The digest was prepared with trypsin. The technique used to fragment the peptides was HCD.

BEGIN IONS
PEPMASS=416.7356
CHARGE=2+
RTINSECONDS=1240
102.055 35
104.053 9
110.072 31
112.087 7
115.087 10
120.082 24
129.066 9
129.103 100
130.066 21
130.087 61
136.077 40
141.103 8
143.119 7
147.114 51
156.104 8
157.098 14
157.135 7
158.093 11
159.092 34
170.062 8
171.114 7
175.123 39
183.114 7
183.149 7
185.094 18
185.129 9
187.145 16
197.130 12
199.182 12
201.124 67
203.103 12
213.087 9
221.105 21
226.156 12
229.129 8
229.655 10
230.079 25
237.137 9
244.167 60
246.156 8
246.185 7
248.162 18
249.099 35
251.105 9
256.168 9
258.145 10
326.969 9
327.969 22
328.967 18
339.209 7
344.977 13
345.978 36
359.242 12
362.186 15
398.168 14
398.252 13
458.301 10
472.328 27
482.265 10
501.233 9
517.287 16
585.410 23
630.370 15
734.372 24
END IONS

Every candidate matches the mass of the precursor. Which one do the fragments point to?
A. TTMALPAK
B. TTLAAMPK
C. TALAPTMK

B fits best. b and y ions matched: 3 for A, 5 for B and 1 for C.

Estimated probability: 0.99
What each peak is: immonium M at 104.053, y1-H2O at 129.103, y1-NH3 at 130.087, y1 at 147.114, b2-H2O at 185.094, b2 at 203.103, y2-H2O at 226.156, y2 at 244.167, y5 at 517.287, y6 at 630.370